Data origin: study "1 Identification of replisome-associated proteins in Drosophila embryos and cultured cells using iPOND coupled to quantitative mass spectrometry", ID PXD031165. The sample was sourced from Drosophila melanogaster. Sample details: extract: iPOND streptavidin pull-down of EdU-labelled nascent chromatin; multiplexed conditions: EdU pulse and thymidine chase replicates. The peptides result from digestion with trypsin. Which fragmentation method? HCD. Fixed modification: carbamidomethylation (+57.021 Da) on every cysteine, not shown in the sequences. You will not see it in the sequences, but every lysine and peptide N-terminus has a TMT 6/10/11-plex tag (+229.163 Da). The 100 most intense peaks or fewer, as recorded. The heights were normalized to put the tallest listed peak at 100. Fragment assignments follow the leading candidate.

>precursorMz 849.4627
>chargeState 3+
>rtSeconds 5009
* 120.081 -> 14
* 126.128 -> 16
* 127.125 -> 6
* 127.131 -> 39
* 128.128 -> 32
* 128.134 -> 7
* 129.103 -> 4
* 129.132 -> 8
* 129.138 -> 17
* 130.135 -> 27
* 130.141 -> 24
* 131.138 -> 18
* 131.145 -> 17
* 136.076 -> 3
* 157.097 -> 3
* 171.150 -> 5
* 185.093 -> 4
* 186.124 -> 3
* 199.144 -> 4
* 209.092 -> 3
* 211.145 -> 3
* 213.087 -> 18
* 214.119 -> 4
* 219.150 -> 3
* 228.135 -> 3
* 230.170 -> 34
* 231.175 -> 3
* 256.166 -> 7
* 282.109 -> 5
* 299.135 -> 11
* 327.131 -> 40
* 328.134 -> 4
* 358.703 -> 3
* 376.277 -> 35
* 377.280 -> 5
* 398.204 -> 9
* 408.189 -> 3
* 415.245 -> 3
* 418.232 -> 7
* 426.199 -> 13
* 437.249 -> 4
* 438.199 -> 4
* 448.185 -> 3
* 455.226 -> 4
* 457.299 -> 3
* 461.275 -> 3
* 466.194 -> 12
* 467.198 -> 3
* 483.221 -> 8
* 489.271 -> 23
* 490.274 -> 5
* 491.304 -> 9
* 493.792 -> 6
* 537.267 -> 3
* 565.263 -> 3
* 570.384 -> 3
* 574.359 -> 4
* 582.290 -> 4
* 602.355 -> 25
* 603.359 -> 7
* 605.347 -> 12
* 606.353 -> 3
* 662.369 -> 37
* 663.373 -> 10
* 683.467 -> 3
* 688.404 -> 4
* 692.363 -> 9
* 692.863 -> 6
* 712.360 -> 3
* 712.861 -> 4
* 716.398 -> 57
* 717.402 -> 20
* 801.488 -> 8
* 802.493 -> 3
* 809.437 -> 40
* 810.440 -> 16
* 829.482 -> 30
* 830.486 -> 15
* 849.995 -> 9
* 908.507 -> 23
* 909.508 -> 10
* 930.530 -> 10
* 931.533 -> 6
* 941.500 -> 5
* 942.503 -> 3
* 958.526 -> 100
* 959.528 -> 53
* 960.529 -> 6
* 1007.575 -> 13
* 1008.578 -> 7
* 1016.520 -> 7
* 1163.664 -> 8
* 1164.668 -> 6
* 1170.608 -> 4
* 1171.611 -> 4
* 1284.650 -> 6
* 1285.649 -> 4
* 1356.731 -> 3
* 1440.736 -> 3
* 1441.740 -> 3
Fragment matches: 120.081: immonium F | 126.128: reporter ion | 127.125: reporter ion | 127.131: reporter ion | 128.128: reporter ion | 128.134: reporter ion | 129.103: internal VG-CO | 129.132: reporter ion | 129.138: reporter ion | 130.135: reporter ion | 130.141: reporter ion | 131.138: reporter ion | 131.145: reporter ion | 157.097: internal VG | 171.150: internal VV-CO | 185.093: internal PD-CO | 186.124: internal NV-CO | 199.144: internal VV | 213.087: internal PD | 214.119: internal NV | 228.135: internal LN | 230.170: cleaved tag | 231.175: cleaved tag isotope | 256.166: internal VGV | 327.131: internal PDN | 328.134: internal PDN isotope | 376.277: y1 | 377.280: y1 isotope | 418.232: b2 | 426.199: internal PDNV | 461.275: a3 | 483.221: internal PDNVG | 489.271: b3 | 490.274: b3 isotope | 491.304: y2 | 574.359: a4 | 582.290: internal PDNVGV | 602.355: b4 | 603.359: b4 isotope | 605.347: y3 | 606.353: y3 isotope | 662.369: y4 | 663.373: y4 isotope | 688.404: a5 | 716.398: b5 | 717.402: b5 isotope | 801.488: a6 | 802.493: a6 isotope | 809.437: y5 | 810.440: y5 isotope | 829.482: b6 | 830.486: b6 isotope | 908.507: y6 | 909.508: y6 isotope | 930.530: a7 | 931.533: a7 isotope | 941.500: b7-NH3 | 942.503: b7-NH3 isotope | 958.526: b7 | 959.528: b7 isotope | 960.529: b7 2nd isotope | 1007.575: y7 | 1008.578: y7 isotope | 1163.664: y9 | 1164.668: y9 isotope | 1170.608: b9 | 1171.611: b9 isotope | 1284.650: b10 | 1285.649: b10 isotope | 1440.736: b12 | 1441.740: b12 isotope
First choice: GMALNLEPDNVGVVVFGNDK
P(correct): 99%
Other candidates: none
Formula: C107[13C]8H186N26[15N]2O34S
Calculated monoisotopic mass: 2545.3616 Da
Precursor error: +1.8 ppm
Share of listed intensity explained: 88%
Cleavages seen: 17 of 19
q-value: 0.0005
Protein: ATP synthase subunit alpha, mitochondrial (blw, P35381)
Organism: Drosophila melanogaster
Precursor neutral mass: 2545.366 Da